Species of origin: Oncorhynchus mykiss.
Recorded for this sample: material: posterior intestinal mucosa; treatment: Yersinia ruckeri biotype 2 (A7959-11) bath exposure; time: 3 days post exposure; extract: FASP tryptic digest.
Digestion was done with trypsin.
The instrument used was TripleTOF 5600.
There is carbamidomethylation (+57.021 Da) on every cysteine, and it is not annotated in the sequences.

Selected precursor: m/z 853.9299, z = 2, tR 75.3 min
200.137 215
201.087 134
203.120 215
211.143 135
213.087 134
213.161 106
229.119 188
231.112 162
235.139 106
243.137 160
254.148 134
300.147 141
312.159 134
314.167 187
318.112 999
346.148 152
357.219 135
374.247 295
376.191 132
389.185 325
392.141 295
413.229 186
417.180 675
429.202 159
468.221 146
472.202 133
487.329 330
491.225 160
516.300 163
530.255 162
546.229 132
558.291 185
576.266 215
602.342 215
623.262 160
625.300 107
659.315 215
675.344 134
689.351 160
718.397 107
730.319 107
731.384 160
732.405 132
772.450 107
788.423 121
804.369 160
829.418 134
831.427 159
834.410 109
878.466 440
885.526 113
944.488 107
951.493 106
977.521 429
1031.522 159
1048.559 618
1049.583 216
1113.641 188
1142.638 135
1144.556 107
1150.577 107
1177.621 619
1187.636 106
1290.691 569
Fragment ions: int EA 201.09, int VI 213.16, int DI 229.12, b3 318.11, y3-NH3 357.22, a4 389.19, b4 417.18, int EDIN 472.20, y4 487.33, b5 530.26, y5 602.34, b6 659.32, y6 731.38, b8 829.42, y7 878.47, y8 977.52, y9-NH3 1031.52, y9 1048.56, y10 1177.62, y11 1290.69
Interpretation: ADMVIEAVFEDINIK, probability 0.45 or ADMVIEAVFEDLNIK, probability 0.45
I/L variants: identical fragment masses.